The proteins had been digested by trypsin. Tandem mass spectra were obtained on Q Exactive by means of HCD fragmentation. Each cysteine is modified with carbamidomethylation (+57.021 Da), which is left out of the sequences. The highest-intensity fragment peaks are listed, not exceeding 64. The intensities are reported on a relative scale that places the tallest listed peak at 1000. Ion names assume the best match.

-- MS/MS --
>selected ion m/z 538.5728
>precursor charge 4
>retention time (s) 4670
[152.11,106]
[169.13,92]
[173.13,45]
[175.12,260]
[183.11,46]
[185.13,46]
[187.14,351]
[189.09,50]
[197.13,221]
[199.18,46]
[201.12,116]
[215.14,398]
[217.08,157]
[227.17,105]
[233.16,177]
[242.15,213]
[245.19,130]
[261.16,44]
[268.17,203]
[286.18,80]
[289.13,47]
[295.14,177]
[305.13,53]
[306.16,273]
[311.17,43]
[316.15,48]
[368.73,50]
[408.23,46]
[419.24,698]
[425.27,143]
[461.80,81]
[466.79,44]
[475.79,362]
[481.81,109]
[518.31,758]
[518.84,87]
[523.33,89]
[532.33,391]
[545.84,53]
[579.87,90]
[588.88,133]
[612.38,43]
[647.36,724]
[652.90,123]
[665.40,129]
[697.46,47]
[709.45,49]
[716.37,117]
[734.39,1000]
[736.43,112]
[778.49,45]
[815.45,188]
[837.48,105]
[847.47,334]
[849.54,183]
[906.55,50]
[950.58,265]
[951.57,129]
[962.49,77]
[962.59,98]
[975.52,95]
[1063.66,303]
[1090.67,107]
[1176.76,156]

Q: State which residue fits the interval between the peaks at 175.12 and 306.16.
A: Peak-to-peak difference 131.04; matches methionine (M), residue mass 131.04.

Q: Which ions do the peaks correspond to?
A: 173.13 = LS-CO internal, 175.12 = y1, 183.11 = LS-H2O internal, 185.13 = AL internal, 187.14 = a2, 189.09 = SE-CO internal, 197.13 = b2-H2O, 199.18 = LL-CO internal, 201.12 = LS internal, 215.14 = b2, 217.08 = SE internal, 227.17 = LL internal, 242.15 = QL internal, 268.17 = b3-H2O, 286.18 = b3, 289.13 = y2-NH3, 306.16 = y2, 316.15 = SEV internal, 419.24 = y3, 466.79 = b9-H2O^2, 475.79 = b9^2, 518.31 = y4, 523.33 = b10-H2O^2, 532.33 = b10^2, 579.87 = b11-H2O^2, 588.88 = b11^2, 612.38 = b6, 647.36 = y5, 652.90 = b12^2, 716.37 = y6-H2O, 734.39 = y6, 837.48 = b8, 847.47 = y7, 950.58 = b9, 975.52 = y8, 1063.66 = b10, 1176.76 = b11

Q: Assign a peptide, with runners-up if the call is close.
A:
* LTALGRPQLLLQLSEVIMR | 99%